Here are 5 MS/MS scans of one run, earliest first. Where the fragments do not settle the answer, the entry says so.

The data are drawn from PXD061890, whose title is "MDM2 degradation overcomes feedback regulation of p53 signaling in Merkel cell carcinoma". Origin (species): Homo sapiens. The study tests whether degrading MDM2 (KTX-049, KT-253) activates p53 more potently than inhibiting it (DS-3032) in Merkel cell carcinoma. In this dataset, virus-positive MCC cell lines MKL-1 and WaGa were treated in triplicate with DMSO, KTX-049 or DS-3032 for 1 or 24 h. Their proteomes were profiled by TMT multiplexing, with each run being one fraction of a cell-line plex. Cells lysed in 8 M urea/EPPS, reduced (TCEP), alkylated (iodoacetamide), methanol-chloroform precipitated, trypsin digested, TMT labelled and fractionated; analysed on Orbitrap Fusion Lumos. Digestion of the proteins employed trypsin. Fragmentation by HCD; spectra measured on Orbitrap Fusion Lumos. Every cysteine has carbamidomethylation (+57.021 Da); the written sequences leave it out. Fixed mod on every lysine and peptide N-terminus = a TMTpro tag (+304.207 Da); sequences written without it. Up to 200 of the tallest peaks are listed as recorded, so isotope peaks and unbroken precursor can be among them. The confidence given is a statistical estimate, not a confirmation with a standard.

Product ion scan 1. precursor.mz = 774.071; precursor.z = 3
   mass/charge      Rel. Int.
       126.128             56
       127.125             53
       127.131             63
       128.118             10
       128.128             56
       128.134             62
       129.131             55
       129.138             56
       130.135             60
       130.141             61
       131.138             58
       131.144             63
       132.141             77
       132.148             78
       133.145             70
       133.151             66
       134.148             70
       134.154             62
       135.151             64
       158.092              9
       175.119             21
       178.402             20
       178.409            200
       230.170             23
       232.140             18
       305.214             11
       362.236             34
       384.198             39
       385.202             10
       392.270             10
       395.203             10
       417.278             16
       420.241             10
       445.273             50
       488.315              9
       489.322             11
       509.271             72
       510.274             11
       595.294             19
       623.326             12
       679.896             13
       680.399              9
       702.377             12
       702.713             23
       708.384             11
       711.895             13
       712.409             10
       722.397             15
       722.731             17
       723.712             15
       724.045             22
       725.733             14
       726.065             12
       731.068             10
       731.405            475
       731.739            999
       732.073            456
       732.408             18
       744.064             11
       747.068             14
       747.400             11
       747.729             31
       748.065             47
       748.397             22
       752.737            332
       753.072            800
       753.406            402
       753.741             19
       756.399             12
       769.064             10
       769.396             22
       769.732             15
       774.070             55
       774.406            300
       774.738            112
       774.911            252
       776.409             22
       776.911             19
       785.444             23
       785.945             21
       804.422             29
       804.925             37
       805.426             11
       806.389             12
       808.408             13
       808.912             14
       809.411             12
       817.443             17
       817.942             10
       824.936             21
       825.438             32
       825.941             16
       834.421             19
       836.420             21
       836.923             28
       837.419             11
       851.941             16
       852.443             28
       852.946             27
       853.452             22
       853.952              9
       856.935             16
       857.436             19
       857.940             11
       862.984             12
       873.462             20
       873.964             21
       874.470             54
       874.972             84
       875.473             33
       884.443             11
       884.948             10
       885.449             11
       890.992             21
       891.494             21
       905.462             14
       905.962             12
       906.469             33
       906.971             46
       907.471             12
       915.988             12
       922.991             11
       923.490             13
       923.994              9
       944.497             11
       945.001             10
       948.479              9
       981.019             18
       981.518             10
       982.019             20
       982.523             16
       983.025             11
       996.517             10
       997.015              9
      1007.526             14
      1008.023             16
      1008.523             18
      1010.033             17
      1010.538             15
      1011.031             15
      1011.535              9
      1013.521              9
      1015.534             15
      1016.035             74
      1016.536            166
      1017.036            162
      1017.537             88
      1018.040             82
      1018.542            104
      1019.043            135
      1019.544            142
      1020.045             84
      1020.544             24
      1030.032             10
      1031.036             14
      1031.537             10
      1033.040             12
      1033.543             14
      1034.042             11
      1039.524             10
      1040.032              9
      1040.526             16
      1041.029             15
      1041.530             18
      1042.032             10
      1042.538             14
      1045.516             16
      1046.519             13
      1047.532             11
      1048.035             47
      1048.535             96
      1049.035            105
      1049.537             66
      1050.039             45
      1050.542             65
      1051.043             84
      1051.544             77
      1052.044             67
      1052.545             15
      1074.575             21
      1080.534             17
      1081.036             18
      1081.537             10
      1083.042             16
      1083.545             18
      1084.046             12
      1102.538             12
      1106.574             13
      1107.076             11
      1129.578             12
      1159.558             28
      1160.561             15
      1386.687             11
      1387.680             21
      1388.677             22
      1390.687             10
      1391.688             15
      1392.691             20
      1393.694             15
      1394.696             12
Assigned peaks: none made
Candidate peptides: no reliable match

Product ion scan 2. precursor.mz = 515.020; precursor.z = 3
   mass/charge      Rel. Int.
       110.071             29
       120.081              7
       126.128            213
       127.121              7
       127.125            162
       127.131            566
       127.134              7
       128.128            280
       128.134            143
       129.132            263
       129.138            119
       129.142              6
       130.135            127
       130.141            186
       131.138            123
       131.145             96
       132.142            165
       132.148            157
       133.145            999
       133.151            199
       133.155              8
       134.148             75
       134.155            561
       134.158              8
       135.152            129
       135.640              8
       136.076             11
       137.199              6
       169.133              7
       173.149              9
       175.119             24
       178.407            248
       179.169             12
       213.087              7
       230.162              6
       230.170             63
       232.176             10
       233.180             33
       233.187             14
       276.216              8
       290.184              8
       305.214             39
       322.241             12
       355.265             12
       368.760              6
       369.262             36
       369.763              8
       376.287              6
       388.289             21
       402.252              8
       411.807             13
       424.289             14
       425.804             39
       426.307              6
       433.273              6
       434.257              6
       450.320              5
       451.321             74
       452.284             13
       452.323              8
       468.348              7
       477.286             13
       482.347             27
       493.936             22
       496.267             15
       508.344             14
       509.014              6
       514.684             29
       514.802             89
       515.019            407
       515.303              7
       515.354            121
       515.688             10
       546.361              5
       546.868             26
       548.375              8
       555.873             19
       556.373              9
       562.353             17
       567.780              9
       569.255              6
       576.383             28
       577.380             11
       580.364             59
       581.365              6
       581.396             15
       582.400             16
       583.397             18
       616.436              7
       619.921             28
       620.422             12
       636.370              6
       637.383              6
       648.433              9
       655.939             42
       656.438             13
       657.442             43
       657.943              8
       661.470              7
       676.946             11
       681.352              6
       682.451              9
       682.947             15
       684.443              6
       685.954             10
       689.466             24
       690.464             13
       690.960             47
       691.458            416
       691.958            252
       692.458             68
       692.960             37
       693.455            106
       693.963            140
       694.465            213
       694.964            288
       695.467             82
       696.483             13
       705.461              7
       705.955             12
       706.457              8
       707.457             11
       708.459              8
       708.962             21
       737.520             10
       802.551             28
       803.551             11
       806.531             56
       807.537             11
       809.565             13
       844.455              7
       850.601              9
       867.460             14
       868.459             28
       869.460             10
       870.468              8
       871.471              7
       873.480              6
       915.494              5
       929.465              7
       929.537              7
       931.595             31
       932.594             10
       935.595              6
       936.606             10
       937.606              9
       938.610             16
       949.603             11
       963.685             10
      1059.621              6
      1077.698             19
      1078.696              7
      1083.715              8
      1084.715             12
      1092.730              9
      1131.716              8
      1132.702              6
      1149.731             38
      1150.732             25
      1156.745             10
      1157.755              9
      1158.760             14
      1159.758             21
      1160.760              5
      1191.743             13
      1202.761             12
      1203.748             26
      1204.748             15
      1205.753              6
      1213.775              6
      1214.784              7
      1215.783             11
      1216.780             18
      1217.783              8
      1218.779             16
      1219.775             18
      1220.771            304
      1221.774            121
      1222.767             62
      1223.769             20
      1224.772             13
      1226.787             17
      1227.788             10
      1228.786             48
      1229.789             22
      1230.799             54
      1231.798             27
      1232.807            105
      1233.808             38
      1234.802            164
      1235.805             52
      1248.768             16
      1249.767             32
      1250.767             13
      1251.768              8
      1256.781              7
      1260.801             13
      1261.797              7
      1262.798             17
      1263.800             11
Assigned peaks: none made
Candidate peptides: unknown

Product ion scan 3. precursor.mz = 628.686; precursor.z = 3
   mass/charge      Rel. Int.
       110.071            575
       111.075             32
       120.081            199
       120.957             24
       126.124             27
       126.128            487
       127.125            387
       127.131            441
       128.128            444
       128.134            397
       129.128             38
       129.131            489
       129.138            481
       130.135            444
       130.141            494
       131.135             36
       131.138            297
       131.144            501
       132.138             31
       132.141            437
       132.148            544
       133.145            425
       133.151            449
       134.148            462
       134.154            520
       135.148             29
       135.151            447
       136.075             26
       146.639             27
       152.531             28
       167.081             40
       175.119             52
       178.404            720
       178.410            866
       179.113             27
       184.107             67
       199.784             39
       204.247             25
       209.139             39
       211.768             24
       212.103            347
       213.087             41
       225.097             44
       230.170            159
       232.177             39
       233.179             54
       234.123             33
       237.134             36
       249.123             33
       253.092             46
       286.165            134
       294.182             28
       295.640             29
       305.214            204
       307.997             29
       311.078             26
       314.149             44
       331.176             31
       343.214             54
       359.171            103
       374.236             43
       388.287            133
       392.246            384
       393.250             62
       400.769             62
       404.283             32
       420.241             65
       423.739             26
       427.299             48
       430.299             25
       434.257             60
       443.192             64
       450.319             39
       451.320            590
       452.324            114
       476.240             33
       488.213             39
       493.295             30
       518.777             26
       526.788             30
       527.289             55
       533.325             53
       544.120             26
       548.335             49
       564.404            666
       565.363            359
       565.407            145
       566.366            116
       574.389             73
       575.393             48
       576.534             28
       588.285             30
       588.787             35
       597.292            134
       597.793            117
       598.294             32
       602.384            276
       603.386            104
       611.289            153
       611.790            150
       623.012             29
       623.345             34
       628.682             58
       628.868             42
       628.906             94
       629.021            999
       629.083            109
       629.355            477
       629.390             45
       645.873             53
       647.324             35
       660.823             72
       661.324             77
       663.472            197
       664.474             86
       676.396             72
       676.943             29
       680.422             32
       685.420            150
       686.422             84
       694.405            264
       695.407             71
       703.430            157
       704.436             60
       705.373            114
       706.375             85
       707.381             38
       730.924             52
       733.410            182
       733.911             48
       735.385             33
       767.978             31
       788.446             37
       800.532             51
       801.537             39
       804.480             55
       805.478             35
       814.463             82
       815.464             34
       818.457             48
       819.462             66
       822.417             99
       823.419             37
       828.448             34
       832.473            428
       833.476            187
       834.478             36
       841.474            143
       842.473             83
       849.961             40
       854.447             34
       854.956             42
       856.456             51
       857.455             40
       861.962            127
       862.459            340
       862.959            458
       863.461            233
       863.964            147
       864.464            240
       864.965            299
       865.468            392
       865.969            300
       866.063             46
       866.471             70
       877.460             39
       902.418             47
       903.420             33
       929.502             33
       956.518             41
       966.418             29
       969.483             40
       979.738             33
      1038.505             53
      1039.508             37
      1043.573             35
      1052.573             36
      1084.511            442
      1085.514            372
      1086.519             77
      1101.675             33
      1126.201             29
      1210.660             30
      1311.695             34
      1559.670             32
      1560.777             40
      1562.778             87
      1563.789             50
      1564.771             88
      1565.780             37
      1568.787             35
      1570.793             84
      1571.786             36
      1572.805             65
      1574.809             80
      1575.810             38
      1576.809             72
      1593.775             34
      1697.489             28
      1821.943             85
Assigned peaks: 451.320 is y1, 565.363 is y2, 694.405 is y3, 841.474 is y4, 1052.573 is y6, 526.788 is y6++, 392.246 is b1, 602.384 is b3, 703.430 is b4, 832.473 is b5, 1043.573 is b7, 548.335 is y2-NH3, 676.396 is y3-H2O, 685.420 is b4-H2O, 814.463 is b5-H2O, 574.389 is a3, 804.480 is a5, 623.012 is parent-NH3+++, 628.682 is parent+++, 359.171 is int. PNF, 488.213 is int. EPNF, 120.081 is imm F, 305.214 is intact tag, 126.124 is reporter, 126.128 is reporter, 127.125 is reporter, 127.131 is reporter, 128.128 is reporter, 128.134 is reporter, 129.128 is reporter, 129.131 is reporter, 129.138 is reporter, 130.135 is reporter, 130.141 is reporter, 131.135 is reporter, 131.138 is reporter, 131.144 is reporter, 132.138 is reporter, 132.141 is reporter, 132.148 is reporter, 133.145 is reporter, 133.151 is reporter, 134.148 is reporter, 134.154 is reporter, 135.148 is reporter, 135.151 is reporter, 393.250 is b1 isotope, 452.324 is y1 isotope, 566.366 is y2 isotope, 575.393 is a3 isotope, 603.386 is b3 isotope, 623.345 is parent-NH3+++ isotope, 686.422 is b4-H2O isotope, 695.407 is y3 isotope, 704.436 is b4 isotope, 805.478 is a5 isotope, 815.464 is b5-H2O isotope, 833.476 is b5 isotope, 834.478 is b5 2nd isotope, 842.473 is y4 isotope
Candidate peptides:
1. SPLTEPNFENK 98%

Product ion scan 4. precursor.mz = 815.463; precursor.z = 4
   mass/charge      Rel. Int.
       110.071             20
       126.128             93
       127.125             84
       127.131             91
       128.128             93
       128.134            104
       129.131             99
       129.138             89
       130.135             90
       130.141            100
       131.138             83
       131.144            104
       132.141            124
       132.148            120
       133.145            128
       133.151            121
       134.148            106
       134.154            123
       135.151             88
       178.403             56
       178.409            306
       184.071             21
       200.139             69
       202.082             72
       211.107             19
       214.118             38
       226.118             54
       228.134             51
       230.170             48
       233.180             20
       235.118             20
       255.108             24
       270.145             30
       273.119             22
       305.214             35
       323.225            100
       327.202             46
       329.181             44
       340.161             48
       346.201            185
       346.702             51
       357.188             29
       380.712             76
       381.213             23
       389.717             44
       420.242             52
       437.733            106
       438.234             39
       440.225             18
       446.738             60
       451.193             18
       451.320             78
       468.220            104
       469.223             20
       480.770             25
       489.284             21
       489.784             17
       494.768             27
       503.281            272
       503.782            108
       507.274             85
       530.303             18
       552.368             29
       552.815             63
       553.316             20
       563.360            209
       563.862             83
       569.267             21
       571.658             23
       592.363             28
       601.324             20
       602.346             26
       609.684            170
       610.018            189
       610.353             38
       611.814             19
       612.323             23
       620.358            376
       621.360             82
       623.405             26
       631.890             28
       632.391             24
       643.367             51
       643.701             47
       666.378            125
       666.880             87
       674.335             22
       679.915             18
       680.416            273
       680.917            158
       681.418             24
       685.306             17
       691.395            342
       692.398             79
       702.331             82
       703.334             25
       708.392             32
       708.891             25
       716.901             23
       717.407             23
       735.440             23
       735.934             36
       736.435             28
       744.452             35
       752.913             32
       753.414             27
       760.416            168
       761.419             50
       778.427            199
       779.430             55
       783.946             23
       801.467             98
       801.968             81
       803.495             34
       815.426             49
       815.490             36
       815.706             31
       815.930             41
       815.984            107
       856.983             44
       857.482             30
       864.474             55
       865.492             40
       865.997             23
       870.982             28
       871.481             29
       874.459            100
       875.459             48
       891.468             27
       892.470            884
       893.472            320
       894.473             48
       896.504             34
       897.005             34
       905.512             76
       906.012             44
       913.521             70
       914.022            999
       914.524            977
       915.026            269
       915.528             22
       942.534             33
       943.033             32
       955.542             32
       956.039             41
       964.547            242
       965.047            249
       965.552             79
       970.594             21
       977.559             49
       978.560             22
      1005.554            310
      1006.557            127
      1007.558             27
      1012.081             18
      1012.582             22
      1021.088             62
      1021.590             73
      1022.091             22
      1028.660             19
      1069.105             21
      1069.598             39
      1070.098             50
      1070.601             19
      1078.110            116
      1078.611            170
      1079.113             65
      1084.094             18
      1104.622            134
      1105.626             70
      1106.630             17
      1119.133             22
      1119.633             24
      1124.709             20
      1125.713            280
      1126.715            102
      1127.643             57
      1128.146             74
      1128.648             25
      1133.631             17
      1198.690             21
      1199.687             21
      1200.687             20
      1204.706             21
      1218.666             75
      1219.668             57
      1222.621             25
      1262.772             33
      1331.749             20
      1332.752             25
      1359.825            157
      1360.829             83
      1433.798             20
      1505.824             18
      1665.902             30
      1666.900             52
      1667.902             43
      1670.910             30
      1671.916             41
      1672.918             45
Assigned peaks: none made
Candidate peptides: unassigned

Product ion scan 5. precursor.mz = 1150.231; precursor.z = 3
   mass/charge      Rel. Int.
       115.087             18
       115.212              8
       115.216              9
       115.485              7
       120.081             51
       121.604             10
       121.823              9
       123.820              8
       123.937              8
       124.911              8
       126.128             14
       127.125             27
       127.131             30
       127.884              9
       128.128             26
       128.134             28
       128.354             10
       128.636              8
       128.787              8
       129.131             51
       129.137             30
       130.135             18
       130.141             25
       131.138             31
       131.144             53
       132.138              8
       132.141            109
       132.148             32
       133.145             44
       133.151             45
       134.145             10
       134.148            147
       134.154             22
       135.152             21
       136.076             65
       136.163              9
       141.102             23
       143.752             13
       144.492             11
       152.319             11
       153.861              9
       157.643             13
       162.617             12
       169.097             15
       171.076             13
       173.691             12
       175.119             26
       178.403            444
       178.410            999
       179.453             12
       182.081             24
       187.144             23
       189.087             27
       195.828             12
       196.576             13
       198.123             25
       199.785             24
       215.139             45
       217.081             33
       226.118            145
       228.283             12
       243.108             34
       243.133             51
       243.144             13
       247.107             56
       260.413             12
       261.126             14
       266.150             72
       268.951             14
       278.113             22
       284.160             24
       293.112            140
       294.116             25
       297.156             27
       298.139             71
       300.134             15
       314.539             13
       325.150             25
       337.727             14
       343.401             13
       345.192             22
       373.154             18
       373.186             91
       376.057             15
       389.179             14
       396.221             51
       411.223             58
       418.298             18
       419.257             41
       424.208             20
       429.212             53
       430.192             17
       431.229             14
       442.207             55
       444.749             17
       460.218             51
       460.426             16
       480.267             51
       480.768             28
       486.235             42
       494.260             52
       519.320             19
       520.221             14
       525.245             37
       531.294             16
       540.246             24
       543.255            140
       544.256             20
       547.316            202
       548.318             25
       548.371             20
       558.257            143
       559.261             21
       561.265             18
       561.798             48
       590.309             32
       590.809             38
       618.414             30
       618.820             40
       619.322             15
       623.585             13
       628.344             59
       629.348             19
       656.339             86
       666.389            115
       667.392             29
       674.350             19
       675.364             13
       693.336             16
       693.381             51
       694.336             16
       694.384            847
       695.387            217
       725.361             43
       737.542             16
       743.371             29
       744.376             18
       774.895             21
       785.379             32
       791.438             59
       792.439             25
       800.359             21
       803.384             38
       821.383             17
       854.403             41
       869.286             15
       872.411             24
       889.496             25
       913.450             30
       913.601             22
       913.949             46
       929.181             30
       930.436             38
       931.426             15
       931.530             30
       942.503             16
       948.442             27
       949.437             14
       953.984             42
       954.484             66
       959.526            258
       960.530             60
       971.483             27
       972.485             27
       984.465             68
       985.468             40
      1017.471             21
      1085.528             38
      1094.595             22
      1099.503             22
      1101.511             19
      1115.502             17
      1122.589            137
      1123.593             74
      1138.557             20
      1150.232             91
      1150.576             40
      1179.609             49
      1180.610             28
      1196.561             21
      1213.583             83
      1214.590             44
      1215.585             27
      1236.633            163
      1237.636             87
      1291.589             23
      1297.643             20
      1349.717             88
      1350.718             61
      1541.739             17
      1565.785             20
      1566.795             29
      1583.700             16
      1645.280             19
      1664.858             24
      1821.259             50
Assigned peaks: none made
Candidate peptides: no reliable match